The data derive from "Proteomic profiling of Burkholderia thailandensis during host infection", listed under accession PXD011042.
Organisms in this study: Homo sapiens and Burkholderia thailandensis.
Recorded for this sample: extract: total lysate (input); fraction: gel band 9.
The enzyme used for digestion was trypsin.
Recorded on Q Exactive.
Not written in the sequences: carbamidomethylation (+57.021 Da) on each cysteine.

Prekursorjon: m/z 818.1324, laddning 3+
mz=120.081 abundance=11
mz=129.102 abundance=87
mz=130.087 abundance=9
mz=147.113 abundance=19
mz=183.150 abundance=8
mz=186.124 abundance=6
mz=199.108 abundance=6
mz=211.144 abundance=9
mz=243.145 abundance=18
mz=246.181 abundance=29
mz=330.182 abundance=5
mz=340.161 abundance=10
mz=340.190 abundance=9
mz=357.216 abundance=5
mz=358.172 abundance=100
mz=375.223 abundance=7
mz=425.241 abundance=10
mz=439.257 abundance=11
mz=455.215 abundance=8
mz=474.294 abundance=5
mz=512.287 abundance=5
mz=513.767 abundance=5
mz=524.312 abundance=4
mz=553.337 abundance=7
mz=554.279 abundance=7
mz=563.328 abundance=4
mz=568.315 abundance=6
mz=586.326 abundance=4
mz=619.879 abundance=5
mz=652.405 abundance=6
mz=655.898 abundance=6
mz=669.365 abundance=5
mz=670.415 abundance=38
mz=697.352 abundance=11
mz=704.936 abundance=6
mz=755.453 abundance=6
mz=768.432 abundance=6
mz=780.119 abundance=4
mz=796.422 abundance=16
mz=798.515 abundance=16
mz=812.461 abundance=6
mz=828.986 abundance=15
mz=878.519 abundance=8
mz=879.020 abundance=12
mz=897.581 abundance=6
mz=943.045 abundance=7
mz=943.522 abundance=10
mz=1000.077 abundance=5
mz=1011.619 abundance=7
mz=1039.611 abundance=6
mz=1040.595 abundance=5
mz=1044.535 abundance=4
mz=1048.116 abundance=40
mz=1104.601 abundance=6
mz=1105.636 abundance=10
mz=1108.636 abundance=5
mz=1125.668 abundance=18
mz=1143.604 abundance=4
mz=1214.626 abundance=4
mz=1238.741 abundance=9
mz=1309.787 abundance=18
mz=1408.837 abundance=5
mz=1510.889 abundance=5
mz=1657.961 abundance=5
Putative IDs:
* GGKDPLEVFTVALNNVKPVVEVK, probability 99%
Formula: C112H186N28O33 | Calculated mass: 2451.3737 Da | Error: +0.7 ppm | Intensity explained: 88% | Source protein: Small ribosomal subunit protein uS7 (rpsG, Q2SU23) | Order not fixed by the main ion series: P5-L6, P18-V19
Peak identities: 120.081 immonium F; 129.102 y1-H2O; 130.087 y1-NH3; 147.113 y1; 183.150 int(PL-CO); 186.124 int(GK); 211.144 int(PL); 243.145 b3; 246.181 y2; 340.161 b4-H2O; 357.216 y3-H2O; 358.172 b4; 375.223 y3; 425.241 int(PVVE); 439.257 int(PLEV); 455.215 int(DPLE); 474.294 y4; 513.767 b10-H2O++; 524.312 int(PVVEV); 563.328 y10++; 568.315 b6; 586.326 int(PLEVF); 619.879 y11++; 652.405 y6-H2O; 670.415 y6; 697.352 b7; 704.936 y13++; 755.453 y14++; 780.119 y21+++; 796.422 b8; 798.515 y7; 812.461 p-NH3+++; 828.986 y15++; 878.519 y16++; 879.020 y16++ 13C; 897.581 y8; 943.045 y17++; 1011.619 y9; 1039.611 y19-NH3++; 1044.535 b10; 1048.116 y19++; 1105.636 y20++; 1108.636 y10-NH3; 1125.668 y10; 1143.604 b11; 1214.626 b12; 1238.741 y11; 1309.787 y12; 1408.837 y13